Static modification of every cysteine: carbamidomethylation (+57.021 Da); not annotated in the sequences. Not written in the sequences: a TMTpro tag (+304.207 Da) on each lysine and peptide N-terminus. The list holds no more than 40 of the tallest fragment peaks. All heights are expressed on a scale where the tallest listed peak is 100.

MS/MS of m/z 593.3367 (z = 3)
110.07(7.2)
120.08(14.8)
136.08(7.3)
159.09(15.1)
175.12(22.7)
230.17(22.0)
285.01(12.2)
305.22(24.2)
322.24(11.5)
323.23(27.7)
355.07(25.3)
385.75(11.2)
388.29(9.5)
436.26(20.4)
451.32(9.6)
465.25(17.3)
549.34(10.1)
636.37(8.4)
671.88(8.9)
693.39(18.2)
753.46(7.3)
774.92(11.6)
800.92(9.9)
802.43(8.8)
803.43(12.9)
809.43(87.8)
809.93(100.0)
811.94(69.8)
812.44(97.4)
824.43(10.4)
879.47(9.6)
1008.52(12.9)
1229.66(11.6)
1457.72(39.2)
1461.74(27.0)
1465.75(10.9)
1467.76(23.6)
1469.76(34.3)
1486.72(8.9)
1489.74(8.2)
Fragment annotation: 136.08: imm(Y) | 159.09: imm(W) | 175.12: y1 | 305.22: intact tag | 385.75: y3++ | 436.26: b1 | 549.34: b2 | 636.37: b3 | 671.88: y8++ | 693.39: b4 | 753.46: y3-NH3 | 879.47: b5 | 1008.52: b6 | 1229.66: y7
First choice: MLSGWEYKR [99%]
Modified residues: only the fixed ones
Formula: C69[13C]14H130N16[15N]4O20S
Theoretical neutral mass: 1776.9842 Da
Error: +2.3 ppm
Share of listed intensity explained: 21%
Backbone bonds with an ion: 7 of 8
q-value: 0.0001
Source protein: Nebulette (Nebl, B7ZCI2)
Position in protein: 298-306
Protein's organism: Mus musculus

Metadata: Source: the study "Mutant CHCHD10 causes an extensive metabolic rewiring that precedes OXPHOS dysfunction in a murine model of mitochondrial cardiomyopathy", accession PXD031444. Biological source: Mus musculus. Sample conditions: material: heart. The protease here was trypsin. Instrument used: Orbitrap Fusion Lumos. Fragmentation used: HCD.